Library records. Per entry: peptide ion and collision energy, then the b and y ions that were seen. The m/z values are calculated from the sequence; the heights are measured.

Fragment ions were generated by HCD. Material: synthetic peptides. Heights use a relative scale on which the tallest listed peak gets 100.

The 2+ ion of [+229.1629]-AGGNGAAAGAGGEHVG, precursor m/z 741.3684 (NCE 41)
301.2073 17 b1+
312.1666 38 y3+
358.2288 12 b2+
415.2502 11 b3+
498.2307 6 y5+
529.2932 26 b4+
586.3146 34 b5+
654.3181 21 b14++
657.3517 88 b6+
683.3107 5 y8+
728.3889 100 b7+
799.4260 66 b8+
856.4474 55 b9+
927.4846 35 b10+
984.5060 26 b11+
1041.5275 36 b12+
1170.5701 78 b13+

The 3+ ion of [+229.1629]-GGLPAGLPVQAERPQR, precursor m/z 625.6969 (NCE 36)
175.1190 37 y1+
278.6693 35 y4++
287.1917 4 b1+
303.1775 2 y2+
343.1906 1 y5++
344.2131 12 b2+
378.7092 3 y6++
400.2303 24 y3+
442.7385 3 y7++
457.2972 55 b3+
540.7991 42 y9++
554.3500 2 b4+
556.3314 6 y4+
597.3411 3 y10++
661.3704 3 y12++
682.4086 100 b6+
685.3740 3 y5+
709.8968 50 y13++
738.4302 13 b13++
756.4111 5 y6+
766.4388 5 y14++
786.9566 2 b14++
794.9495 6 y15++
795.4926 73 b7+
850.9859 25 b15++
884.4697 8 y7+
983.5381 4 y8+
991.6138 6 b9+
1080.5908 17 y9+
1119.6724 1 b10+
1190.7095 2 b11+
1250.6964 2 y11+
1319.7521 6 b12+
1321.7335 2 y12+
1418.7863 2 y13+

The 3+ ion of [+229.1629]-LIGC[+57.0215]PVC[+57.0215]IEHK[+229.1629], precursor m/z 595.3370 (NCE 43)
257.1710 18 y2++
321.6923 2 y3++
343.2543 40 b1+
376.2757 73 y1+
456.3383 33 b2+
458.2496 2 y5++
556.3102 1 y7++
642.3773 24 y3+
673.3904 100 b4+
755.4613 8 y4+
770.4432 2 b5+
869.5116 12 b6+
915.4919 10 y5+
1029.5422 4 b7+
1111.6132 1 y7+

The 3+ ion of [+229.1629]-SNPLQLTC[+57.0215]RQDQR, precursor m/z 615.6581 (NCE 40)
175.1190 41 y1+
303.1775 100 y2+
317.2022 10 b1+
418.2045 2 y3+
431.2452 81 b2+
528.2979 4 b3+
546.2631 5 y4+
602.7962 1 y9++
641.3820 18 b4+
650.3557 4 b9++
702.3641 2 y5+
707.8646 4 y11++
714.3849 2 b10++
764.8861 1 y12++
769.4406 15 b5+
771.8984 30 b11++
835.9277 2 b12++
882.5247 3 b6+

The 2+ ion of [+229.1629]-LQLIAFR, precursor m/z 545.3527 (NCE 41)
175.1190 82 y1+
322.1874 9 y2+
343.2543 36 b1+
393.2245 12 y3+
471.3128 81 b2+
506.3085 11 y4+
584.3969 100 b3+
619.3926 13 y5+
697.4810 45 b4+
747.4512 26 y6+
768.5181 34 b5+

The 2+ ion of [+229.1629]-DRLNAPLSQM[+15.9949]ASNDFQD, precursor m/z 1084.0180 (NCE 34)
134.0448 5 y1+
262.1034 33 y2+
345.1971 43 b1+
409.1718 12 y3+
501.2982 19 b2+
548.8193 14 b8++
612.8485 55 b9++
614.3823 10 b3+
686.3662 29 b10++
721.8848 21 b11++
725.2737 5 y6+
728.4252 43 b4+
765.4008 10 b12++
799.4623 69 b5+
822.4223 17 b13++
879.9357 100 b14++
953.4700 17 b15++
1017.4993 24 b16++
1096.6312 19 b8+
1224.6898 29 b9+
1371.7252 7 b10+
1758.8643 12 b14+

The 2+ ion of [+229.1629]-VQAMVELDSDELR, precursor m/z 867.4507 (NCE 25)
175.1190 21 y1+
288.2030 48 y2+
329.2386 48 b1+
417.2456 61 y3+
457.2972 27 b2+
528.3343 20 b3+
619.3046 100 y5+
659.3748 20 b4+
734.3315 6 y6+
758.4432 24 b5+
847.4156 20 y7+
887.4858 27 b6+
976.4582 10 y8+
1000.5699 7 b7+
1075.5266 10 y9+
1115.5968 55 b8+
1206.5671 10 y10+
1277.6042 12 y11+
1317.6558 22 b10+
1405.6627 16 y12+
1446.6984 10 b11+

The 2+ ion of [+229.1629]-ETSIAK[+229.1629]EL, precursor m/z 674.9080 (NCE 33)
359.2128 65 b1+
460.2605 26 b2+
544.8394 57 b6++
547.2925 27 b3+
609.3607 100 b7++
660.3766 42 b4+
689.4395 50 y4+
731.4137 27 b5+
802.5236 14 y5+
889.5556 20 y6+
990.6033 41 y7+